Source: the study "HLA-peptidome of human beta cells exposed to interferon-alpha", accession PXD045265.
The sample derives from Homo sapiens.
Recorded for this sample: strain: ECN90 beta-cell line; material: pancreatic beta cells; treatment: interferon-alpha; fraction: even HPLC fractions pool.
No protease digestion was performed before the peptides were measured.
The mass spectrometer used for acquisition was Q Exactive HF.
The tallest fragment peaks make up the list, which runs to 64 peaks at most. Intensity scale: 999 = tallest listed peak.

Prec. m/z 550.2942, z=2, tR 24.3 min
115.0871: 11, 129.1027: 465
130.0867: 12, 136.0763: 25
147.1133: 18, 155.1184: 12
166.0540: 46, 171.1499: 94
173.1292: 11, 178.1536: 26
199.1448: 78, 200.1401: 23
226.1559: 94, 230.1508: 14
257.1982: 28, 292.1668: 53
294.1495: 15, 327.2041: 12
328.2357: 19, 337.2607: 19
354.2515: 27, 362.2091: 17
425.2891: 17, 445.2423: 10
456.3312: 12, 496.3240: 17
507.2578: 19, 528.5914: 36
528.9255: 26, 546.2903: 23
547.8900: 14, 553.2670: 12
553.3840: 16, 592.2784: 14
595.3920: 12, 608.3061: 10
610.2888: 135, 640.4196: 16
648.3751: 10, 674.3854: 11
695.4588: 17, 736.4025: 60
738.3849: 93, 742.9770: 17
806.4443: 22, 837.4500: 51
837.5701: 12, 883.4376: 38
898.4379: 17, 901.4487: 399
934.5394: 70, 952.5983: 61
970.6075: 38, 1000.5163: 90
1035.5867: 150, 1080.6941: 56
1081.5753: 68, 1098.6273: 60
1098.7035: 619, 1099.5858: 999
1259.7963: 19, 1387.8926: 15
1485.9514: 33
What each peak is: 166.0540 = y(1)+; 294.1495 = y(2)+; 553.2670 = y(5)+; 610.2888 = y(6)+; 738.3849 = y(7)+; 901.4487 = y(8)+; 1000.5163 = y(9)+; 199.1448 = b(2)+; 362.2091 = b(3)+; 648.3751 = b(6)+; 806.4443 = b(8)+; 934.5394 = b(9)+; 230.1508 = y(2)-CH4SO+; 546.2903 = y(6)-CH4SO+; 592.2784 = y(6)-H2O+; 674.3854 = y(7)-CH4SO+; 837.4500 = y(8)-CH4SO+; 883.4376 = y(8)-H2O+; 171.1499 = a(2)+; 1099.5858 = p+; 136.0763 = imm. Y
Leading candidate: VVYKGTGTKM[Oxidation] (prob. 99%)
Modifications: oxidation on M10; Formula: C48H82N12O15S; Theoretical neutral mass: 1098.5743 Da; Precursor mass error: -0.4 ppm; Bond coverage: 8 of 9; Protein: Serine/threonine-protein kinase SBK1 (SBK1, Q52WX2); Location: 70-79; Taxon: Homo sapiens